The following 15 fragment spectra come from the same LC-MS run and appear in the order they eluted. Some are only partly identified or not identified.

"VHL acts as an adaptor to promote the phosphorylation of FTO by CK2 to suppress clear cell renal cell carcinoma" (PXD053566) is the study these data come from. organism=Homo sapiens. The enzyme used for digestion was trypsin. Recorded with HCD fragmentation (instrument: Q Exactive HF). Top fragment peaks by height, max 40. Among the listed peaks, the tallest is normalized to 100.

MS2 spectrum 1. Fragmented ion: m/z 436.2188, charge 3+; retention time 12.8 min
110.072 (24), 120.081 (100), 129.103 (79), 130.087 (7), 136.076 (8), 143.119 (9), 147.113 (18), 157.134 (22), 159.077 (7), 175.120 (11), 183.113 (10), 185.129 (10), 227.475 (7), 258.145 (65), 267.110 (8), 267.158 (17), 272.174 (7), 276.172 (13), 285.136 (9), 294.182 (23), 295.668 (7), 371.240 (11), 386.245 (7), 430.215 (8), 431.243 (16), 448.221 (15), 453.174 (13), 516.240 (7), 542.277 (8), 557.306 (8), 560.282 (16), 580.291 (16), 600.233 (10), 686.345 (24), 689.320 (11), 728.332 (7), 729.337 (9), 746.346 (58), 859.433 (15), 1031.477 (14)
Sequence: FKD(cam)LGEEHFK - 0.90
Calculated monoisotopic mass: 1305.6354 Da
From protein: Albumin (ALB, P02769)
Taxon: Bos taurus
Labelled peaks:
110.072 24 imm. H
120.081 100 imm. F
129.103 79 y1-H2O
130.087 7 y1-NH3
136.076 8 none
143.119 9 none
147.113 18 y1
157.134 22 none
159.077 7 none
175.120 11 none
183.113 10 none
185.129 10 none
227.475 7 none
258.145 65 none
267.110 8 int EH
267.158 17 none
272.174 7 none
276.172 13 b2
285.136 9 int HF
294.182 23 y2
295.668 7 none
371.240 11 none
386.245 7 none
430.215 8 y7++
431.243 16 y3
448.221 15 b3
453.174 13 int GEEH
516.240 7 y8++
542.277 8 y4-H2O
557.306 8 none
560.282 16 y4
580.291 16 y9++
600.233 10 none
686.345 24 none
689.320 11 y5
728.332 7 y6-H2O
729.337 9 none
746.346 58 y6
859.433 15 y7
1031.477 14 y8

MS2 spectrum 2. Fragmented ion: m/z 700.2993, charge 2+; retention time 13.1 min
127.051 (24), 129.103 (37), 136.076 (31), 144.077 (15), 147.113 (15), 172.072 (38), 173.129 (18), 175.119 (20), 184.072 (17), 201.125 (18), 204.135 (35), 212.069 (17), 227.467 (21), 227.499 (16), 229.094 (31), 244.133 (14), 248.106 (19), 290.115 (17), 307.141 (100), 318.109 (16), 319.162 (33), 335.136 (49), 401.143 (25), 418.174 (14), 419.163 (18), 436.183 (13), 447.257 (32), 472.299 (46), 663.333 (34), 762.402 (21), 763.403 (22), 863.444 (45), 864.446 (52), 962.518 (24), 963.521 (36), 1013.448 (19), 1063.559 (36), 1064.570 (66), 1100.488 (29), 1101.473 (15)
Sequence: NNASTDYDLSD(cam)K - 0.35
Labelled peaks:
127.051 24 none
129.103 37 y1-H2O
136.076 31 imm. Y
144.077 15 none
147.113 15 y1
172.072 38 none
173.129 18 none
175.119 20 none
184.072 17 none
201.125 18 none
204.135 35 none
212.069 17 b2-NH3
227.467 21 none
227.499 16 none
229.094 31 b2
244.133 14 none
248.106 19 none
290.115 17 none
307.141 100 none
318.109 16 none
319.162 33 y2
335.136 49 none
401.143 25 none
418.174 14 none
419.163 18 none
436.183 13 none
447.257 32 none
472.299 46 none
663.333 34 none
762.402 21 none
763.403 22 none
863.444 45 none
864.446 52 none
962.518 24 none
963.521 36 none
1013.448 19 y8
1063.559 36 none
1064.570 66 none
1100.488 29 y9
1101.473 15 none

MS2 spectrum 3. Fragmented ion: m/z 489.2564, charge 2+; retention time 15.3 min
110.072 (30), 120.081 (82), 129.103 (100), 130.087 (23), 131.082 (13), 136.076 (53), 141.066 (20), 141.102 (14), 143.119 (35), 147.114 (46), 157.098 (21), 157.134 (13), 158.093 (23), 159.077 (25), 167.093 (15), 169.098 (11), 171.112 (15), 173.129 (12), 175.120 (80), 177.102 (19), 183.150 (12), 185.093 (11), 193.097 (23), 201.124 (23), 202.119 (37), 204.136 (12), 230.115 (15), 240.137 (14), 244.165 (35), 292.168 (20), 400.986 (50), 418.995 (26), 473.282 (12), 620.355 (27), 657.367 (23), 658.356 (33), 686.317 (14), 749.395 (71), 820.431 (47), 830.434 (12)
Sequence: FGGALD(cam)AAAK - 0.30
Labelled peaks:
110.072 30 none
120.081 82 imm. F
129.103 100 y1-H2O
130.087 23 y1-NH3
131.082 13 none
136.076 53 none
141.066 20 none
141.102 14 none
143.119 35 none
147.114 46 y1
157.098 21 none
157.134 13 none
158.093 23 none
159.077 25 none
167.093 15 none
169.098 11 none
171.112 15 none
173.129 12 none
175.120 80 none
177.102 19 a2
183.150 12 none
185.093 11 none
193.097 23 none
201.124 23 y2-NH3
202.119 37 none
204.136 12 none
230.115 15 none
240.137 14 none
244.165 35 none
292.168 20 none
400.986 50 none
418.995 26 none
473.282 12 none
620.355 27 none
657.367 23 none
658.356 33 none
686.317 14 none
749.395 71 none
820.431 47 none
830.434 12 y9

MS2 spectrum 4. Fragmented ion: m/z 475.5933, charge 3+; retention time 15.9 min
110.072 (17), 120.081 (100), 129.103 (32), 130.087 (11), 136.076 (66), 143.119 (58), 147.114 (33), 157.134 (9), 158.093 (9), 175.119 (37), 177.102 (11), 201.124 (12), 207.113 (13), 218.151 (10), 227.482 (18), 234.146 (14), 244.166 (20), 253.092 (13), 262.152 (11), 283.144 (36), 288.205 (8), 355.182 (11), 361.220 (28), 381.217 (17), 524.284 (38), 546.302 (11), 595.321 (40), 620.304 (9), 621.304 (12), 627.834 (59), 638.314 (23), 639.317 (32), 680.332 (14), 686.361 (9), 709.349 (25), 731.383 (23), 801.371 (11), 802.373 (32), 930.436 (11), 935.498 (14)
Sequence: (cam)-LYRPGSVAYVSR - 0.85
Calculated monoisotopic mass: 1423.7572 Da
From protein: ATP-citrate synthase (ACLY, P53396)
Taxon: Homo sapiens
Labelled peaks:
110.072 17 none
120.081 100 none
129.103 32 none
130.087 11 none
136.076 66 imm. Y
143.119 58 a1
147.114 33 none
157.134 9 none
158.093 9 y1-NH3
175.119 37 y1
177.102 11 none
201.124 12 none
207.113 13 none
218.151 10 none
227.482 18 none
234.146 14 none
244.166 20 none
253.092 13 none
262.152 11 y2
283.144 36 none
288.205 8 none
355.182 11 none
361.220 28 y3
381.217 17 none
524.284 38 y4
546.302 11 y10++
595.321 40 y5
620.304 9 none
621.304 12 none
627.834 59 y11++
638.314 23 none
639.317 32 none
680.332 14 none
686.361 9 none
709.349 25 none
731.383 23 b6
801.371 11 none
802.373 32 none
930.436 11 none
935.498 14 y9

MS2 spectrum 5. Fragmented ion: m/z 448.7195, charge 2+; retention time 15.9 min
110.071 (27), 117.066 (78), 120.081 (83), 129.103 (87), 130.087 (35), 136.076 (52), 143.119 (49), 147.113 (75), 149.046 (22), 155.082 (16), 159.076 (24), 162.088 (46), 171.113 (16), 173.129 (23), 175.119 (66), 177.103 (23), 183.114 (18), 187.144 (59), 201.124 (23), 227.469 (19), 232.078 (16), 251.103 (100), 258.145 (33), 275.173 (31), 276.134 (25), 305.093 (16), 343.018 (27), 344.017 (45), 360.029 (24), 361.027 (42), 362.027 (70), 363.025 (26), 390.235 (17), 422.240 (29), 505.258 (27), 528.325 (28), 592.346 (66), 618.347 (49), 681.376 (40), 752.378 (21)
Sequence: (cam)-SC(cam)GLFQK - 0.80
Labelled peaks:
110.071 27 none
117.066 78 a1
120.081 83 imm. F
129.103 87 y1-H2O
130.087 35 y1-NH3
136.076 52 none
143.119 49 none
147.113 75 y1
149.046 22 none
155.082 16 none
159.076 24 none
162.088 46 none
171.113 16 none
173.129 23 none
175.119 66 none
177.103 23 none
183.114 18 none
187.144 59 none
201.124 23 none
227.469 19 none
232.078 16 none
251.103 100 none
258.145 33 y2-NH3
275.173 31 y2
276.134 25 none
305.093 16 b2
343.018 27 none
344.017 45 none
360.029 24 none
361.027 42 none
362.027 70 none
363.025 26 none
390.235 17 none
422.240 29 y3
505.258 27 none
528.325 28 none
592.346 66 y5
618.347 49 none
681.376 40 none
752.378 21 y6

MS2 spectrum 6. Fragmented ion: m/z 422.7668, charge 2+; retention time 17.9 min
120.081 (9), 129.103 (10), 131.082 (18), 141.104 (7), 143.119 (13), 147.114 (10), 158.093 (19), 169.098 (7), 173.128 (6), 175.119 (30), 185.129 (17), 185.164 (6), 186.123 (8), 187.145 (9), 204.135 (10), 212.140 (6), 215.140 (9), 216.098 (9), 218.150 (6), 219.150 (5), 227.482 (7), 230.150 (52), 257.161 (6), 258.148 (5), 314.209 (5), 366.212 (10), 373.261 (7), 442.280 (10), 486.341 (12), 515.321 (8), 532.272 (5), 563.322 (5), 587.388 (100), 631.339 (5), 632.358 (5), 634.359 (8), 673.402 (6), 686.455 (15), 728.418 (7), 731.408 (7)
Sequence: (cam)-TVTIVVR - 0.85
Calculated monoisotopic mass: 843.5178 Da
From protein: T-complex protein 1 subunit delta (CCT4, P50991)
Taxon: Homo sapiens
Labelled peaks:
120.081 9 none
129.103 10 none
131.082 18 a1
141.104 7 none
143.119 13 none
147.114 10 none
158.093 19 y1-NH3
169.098 7 none
173.128 6 none
175.119 30 y1
185.129 17 none
185.164 6 none
186.123 8 none
187.145 9 int TI-CO
204.135 10 none
212.140 6 none
215.140 9 int TI
216.098 9 none
218.150 6 none
219.150 5 none
227.482 7 none
230.150 52 a2
257.161 6 y2-NH3
258.148 5 b2
314.209 5 int VTI
366.212 10 none
373.261 7 y3
442.280 10 none
486.341 12 y4
515.321 8 none
532.272 5 none
563.322 5 none
587.388 100 y5
631.339 5 none
632.358 5 none
634.359 8 none
673.402 6 none
686.455 15 y6
728.418 7 none
731.408 7 none

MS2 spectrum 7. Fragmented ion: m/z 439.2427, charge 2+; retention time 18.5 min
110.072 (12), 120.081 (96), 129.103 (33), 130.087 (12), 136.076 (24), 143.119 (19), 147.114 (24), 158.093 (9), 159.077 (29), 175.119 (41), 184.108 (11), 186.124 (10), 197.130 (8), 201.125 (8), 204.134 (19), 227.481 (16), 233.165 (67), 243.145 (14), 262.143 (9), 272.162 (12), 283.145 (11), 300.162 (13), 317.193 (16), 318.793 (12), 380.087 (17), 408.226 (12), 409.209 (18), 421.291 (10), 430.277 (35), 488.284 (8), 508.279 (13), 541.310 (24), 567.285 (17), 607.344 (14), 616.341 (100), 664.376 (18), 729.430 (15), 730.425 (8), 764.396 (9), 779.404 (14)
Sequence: (cam)-NVVVFDK - 0.70
Labelled peaks:
110.072 12 none
120.081 96 imm. F
129.103 33 y1-H2O
130.087 12 y1-NH3
136.076 24 none
143.119 19 none
147.114 24 y1
158.093 9 none
159.077 29 none
175.119 41 none
184.108 11 none
186.124 10 none
197.130 8 none
201.125 8 none
204.134 19 none
227.481 16 none
233.165 67 none
243.145 14 a2
262.143 9 y2
272.162 12 none
283.145 11 none
300.162 13 none
317.193 16 none
318.793 12 none
380.087 17 none
408.226 12 none
409.209 18 y3
421.291 10 none
430.277 35 none
488.284 8 none
508.279 13 y4
541.310 24 none
567.285 17 none
607.344 14 y5
616.341 100 b5
664.376 18 none
729.430 15 none
730.425 8 none
764.396 9 none
779.404 14 none

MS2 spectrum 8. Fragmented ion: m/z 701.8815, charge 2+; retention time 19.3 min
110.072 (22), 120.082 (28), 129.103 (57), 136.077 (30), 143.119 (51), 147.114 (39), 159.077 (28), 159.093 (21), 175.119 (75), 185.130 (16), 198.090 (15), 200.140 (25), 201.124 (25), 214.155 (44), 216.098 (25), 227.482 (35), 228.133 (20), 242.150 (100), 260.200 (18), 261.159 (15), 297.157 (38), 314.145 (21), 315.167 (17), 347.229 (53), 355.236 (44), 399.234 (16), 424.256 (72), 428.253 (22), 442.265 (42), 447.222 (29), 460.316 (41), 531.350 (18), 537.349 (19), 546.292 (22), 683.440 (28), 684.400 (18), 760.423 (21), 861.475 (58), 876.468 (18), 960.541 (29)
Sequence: AGVNTVTTLVE(cam)NK - 0.90
Calculated monoisotopic mass: 1401.7464 Da
From protein: Large ribosomal subunit protein eL8 (RPL7A, P62424)
Taxon: Homo sapiens
Labelled peaks:
110.072 22 none
120.082 28 none
129.103 57 y1-H2O
136.077 30 none
143.119 51 none
147.114 39 y1
159.077 28 none
159.093 21 none
175.119 75 none
185.130 16 none
198.090 15 none
200.140 25 a3
201.124 25 none
214.155 44 none
216.098 25 none
227.482 35 none
228.133 20 b3
242.150 100 none
260.200 18 none
261.159 15 y2
297.157 38 none
314.145 21 none
315.167 17 none
347.229 53 none
355.236 44 none
399.234 16 none
424.256 72 none
428.253 22 none
442.265 42 none
447.222 29 y3
460.316 41 none
531.350 18 none
537.349 19 none
546.292 22 y4
683.440 28 none
684.400 18 none
760.423 21 y6
861.475 58 y7
876.468 18 none
960.541 29 y8

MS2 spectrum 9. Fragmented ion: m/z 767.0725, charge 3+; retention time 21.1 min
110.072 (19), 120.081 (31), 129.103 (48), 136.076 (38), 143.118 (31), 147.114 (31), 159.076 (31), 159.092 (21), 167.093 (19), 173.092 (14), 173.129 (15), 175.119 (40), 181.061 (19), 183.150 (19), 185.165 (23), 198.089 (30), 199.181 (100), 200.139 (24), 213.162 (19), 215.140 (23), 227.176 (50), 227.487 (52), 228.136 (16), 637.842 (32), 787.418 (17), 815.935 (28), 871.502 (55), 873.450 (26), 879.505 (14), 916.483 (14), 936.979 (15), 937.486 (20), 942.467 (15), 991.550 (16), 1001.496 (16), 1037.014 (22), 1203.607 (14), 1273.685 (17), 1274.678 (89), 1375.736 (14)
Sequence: IIAEGANGPTTPE(cam)ADKIFLER - 0.30; else IIAEGANGPTTPEAD(cam)KIFLER - 0.05
Positional isomers that this scan does not fully resolve.
Labelled peaks (first sequence):
110.072 19 none
120.081 31 imm. F
129.103 48 none
136.076 38 none
143.118 31 none
147.114 31 none
159.076 31 none
159.092 21 none
167.093 19 none
173.092 14 none
173.129 15 none
175.119 40 y1
181.061 19 none
183.150 19 none
185.165 23 none
198.089 30 none
199.181 100 a2
200.139 24 none
213.162 19 none
215.140 23 none
227.176 50 b2
227.487 52 none
228.136 16 none
637.842 32 y10++
787.418 17 y13++
815.935 28 y14++
871.502 55 none
873.450 26 none
879.505 14 none
916.483 14 none
936.979 15 y17++
937.486 20 y17++ iso1
942.467 15 none
991.550 16 y8
1001.496 16 y18++
1037.014 22 y19++
1203.607 14 none
1273.685 17 none
1274.678 89 y10
1375.736 14 y11

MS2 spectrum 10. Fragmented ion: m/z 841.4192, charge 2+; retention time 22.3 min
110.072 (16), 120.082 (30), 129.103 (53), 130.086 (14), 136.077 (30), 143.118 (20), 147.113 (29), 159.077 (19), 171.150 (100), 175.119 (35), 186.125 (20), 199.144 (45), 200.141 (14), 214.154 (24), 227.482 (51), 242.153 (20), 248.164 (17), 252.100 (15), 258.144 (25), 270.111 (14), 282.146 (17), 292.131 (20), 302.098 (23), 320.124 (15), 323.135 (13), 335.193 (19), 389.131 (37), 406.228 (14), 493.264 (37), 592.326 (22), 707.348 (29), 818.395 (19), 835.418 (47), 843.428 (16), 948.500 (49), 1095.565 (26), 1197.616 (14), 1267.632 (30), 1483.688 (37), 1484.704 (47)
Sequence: VVSED(cam)FLQDVSASTK - 0.85
Calculated monoisotopic mass: 1680.8206 Da
From protein: Poly [ADP-ribose] polymerase 1 (PARP1, P09874)
Taxon: Homo sapiens
Labelled peaks:
110.072 16 none
120.082 30 imm. F
129.103 53 y1-H2O
130.086 14 y1-NH3
136.077 30 none
143.118 20 none
147.113 29 y1
159.077 19 int SA
171.150 100 a2
175.119 35 none
186.125 20 none
199.144 45 b2
200.141 14 none
214.154 24 none
227.482 51 none
242.153 20 none
248.164 17 y2
252.100 15 none
258.144 25 int VSA
270.111 14 none
282.146 17 none
292.131 20 int D(cam)F-CO
302.098 23 int ED(cam)
320.124 15 int D(cam)F
323.135 13 none
335.193 19 y3
389.131 37 int SED(cam)
406.228 14 y4
493.264 37 y5
592.326 22 y6
707.348 29 y7
818.395 19 y8-NH3
835.418 47 y8
843.428 16 none
948.500 49 y9
1095.565 26 y10
1197.616 14 none
1267.632 30 y11
1483.688 37 y13
1484.704 47 y13 iso1

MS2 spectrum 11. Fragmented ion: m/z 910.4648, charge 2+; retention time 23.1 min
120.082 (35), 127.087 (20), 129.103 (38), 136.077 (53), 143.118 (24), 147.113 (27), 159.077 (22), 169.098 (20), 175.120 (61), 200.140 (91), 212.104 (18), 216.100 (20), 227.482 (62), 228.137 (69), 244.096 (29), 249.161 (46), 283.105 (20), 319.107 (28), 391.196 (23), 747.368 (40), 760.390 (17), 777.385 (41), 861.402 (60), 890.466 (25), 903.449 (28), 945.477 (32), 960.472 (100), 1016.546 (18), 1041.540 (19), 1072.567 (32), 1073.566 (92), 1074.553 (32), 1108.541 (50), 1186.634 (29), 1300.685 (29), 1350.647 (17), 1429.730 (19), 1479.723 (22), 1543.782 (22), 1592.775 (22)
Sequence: YINENLIVNTD(cam)ELGR - 0.45; else YINENLIVNTDE(cam)LGR - 0.25
Positional isomers that this scan does not fully resolve.
Labelled peaks (first sequence):
120.082 35 none
127.087 20 none
129.103 38 none
136.077 53 imm. Y
143.118 24 none
147.113 27 none
159.077 22 none
169.098 20 none
175.120 61 y1
200.140 91 none
212.104 18 none
216.100 20 none
227.482 62 none
228.137 69 none
244.096 29 none
249.161 46 a2
283.105 20 none
319.107 28 none
391.196 23 b3
747.368 40 b6
760.390 17 none
777.385 41 none
861.402 60 y7
890.466 25 none
903.449 28 none
945.477 32 none
960.472 100 y8
1016.546 18 none
1041.540 19 none
1072.567 32 none
1073.566 92 b9
1074.553 32 none
1108.541 50 none
1186.634 29 y10
1300.685 29 y11
1350.647 17 none
1429.730 19 y12
1479.723 22 none
1543.782 22 y13
1592.775 22 none

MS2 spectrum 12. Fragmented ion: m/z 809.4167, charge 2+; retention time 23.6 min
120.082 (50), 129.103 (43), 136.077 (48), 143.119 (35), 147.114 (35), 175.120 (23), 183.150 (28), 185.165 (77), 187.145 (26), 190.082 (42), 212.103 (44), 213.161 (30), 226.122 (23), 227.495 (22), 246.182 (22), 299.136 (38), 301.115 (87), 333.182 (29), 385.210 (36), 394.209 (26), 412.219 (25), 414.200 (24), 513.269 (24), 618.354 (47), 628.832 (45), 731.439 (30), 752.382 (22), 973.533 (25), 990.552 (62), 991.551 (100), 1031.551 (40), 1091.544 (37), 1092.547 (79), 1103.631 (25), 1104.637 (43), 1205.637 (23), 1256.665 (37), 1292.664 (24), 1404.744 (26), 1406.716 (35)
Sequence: VDFPQD(cam)QLTALTGR - 0.40
Labelled peaks:
120.082 50 imm. F
129.103 43 none
136.077 48 none
143.119 35 none
147.114 35 none
175.120 23 y1
183.150 28 none
185.165 77 none
187.145 26 none
190.082 42 none
212.103 44 none
213.161 30 none
226.122 23 none
227.495 22 none
246.182 22 none
299.136 38 none
301.115 87 none
333.182 29 y3
385.210 36 none
394.209 26 none
412.219 25 none
414.200 24 none
513.269 24 none
618.354 47 y6
628.832 45 y11++
731.439 30 y7
752.382 22 none
973.533 25 none
990.552 62 none
991.551 100 none
1031.551 40 y9
1091.544 37 none
1092.547 79 none
1103.631 25 none
1104.637 43 none
1205.637 23 none
1256.665 37 y11
1292.664 24 none
1404.744 26 none
1406.716 35 none

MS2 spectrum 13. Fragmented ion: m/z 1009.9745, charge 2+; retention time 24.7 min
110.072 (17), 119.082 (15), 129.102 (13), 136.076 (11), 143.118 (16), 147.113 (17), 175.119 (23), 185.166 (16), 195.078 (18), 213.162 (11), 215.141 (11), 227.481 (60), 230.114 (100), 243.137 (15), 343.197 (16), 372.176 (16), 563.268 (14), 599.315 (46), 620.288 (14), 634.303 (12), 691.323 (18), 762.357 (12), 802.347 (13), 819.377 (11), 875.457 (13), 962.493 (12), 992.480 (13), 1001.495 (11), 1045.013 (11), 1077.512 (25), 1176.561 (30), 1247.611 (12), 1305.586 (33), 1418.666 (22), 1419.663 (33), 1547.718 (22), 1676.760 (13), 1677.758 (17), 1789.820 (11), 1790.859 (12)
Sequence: TQLEELED(cam)ELQATEDAK - 0.30; else TQLEELEDE(cam)LQATEDAK - 0.20; else TQLEELE(cam)DELQATEDAK - 0.20
Positional isomers that this scan does not fully resolve.
Labelled peaks (first sequence):
110.072 17 none
119.082 15 none
129.102 13 y1-H2O
136.076 11 none
143.118 16 none
147.113 17 y1
175.119 23 none
185.166 16 none
195.078 18 none
213.162 11 none
215.141 11 none
227.481 60 none
230.114 100 b2
243.137 15 none
343.197 16 b3
372.176 16 int LEE
563.268 14 y5
599.315 46 none
620.288 14 none
634.303 12 y6
691.323 18 none
762.357 12 y7
802.347 13 none
819.377 11 none
875.457 13 y8
962.493 12 none
992.480 13 none
1001.495 11 none
1045.013 11 none
1077.512 25 none
1176.561 30 y10
1247.611 12 none
1305.586 33 y11
1418.666 22 y12
1419.663 33 y12 iso1
1547.718 22 y13
1676.760 13 y14
1677.758 17 y14 iso1
1789.820 11 y15
1790.859 12 none

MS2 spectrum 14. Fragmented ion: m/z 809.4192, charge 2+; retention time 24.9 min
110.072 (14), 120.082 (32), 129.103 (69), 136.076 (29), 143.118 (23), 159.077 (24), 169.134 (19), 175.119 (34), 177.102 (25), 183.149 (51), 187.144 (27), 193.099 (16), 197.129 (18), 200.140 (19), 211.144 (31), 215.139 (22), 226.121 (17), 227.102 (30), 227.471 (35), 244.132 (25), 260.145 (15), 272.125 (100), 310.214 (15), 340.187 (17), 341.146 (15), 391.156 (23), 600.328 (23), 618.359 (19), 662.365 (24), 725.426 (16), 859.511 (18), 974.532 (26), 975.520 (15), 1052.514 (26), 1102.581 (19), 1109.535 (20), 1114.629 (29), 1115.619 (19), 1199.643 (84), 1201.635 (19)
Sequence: VD(cam)FPQDQLTALTGR - 0.50; else (cam)-VDFPQDQLTALTGR - 0.25
Positional isomers that this scan does not fully resolve.
Labelled peaks (first sequence):
110.072 14 none
120.082 32 imm. F
129.103 69 none
136.076 29 none
143.118 23 none
159.077 24 none
169.134 19 none
175.119 34 y1
177.102 25 none
183.149 51 none
187.144 27 none
193.099 16 none
197.129 18 none
200.140 19 none
211.144 31 none
215.139 22 none
226.121 17 none
227.102 30 none
227.471 35 none
244.132 25 a2
260.145 15 none
272.125 100 b2
310.214 15 none
340.187 17 none
341.146 15 int PQD
391.156 23 none
600.328 23 y11++
618.359 19 y6
662.365 24 none
725.426 16 none
859.511 18 y8
974.532 26 y9
975.520 15 none
1052.514 26 none
1102.581 19 y10
1109.535 20 none
1114.629 29 none
1115.619 19 none
1199.643 84 y11
1201.635 19 none

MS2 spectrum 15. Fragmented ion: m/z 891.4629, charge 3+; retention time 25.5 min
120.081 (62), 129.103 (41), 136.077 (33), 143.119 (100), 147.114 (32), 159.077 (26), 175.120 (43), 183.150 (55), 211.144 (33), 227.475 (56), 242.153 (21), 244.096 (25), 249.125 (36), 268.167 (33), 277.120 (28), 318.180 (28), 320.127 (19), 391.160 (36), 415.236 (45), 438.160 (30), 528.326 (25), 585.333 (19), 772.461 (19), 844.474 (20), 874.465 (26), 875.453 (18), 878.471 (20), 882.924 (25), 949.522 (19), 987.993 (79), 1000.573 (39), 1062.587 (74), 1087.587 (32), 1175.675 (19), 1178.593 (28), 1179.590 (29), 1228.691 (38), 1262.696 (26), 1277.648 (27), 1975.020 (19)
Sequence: (cam)-IPIGFIPLGETSSLSHTLFAESGNK - 0.35
Labelled peaks:
120.081 62 imm. F
129.103 41 y1-H2O
136.077 33 none
143.119 100 a1
147.114 32 y1
159.077 26 none
175.120 43 none
183.150 55 none
211.144 33 none
227.475 56 none
242.153 21 none
244.096 25 none
249.125 36 none
268.167 33 b2
277.120 28 none
318.180 28 y3
320.127 19 none
391.160 36 none
415.236 45 int PIGF
438.160 30 none
528.326 25 none
585.333 19 b5
772.461 19 none
844.474 20 none
874.465 26 none
875.453 18 none
878.471 20 none
882.924 25 y17++
949.522 19 none
987.993 79 y19++
1000.573 39 none
1062.587 74 none
1087.587 32 none
1175.675 19 none
1178.593 28 none
1179.590 29 none
1228.691 38 none
1262.696 26 none
1277.648 27 none
1975.020 19 none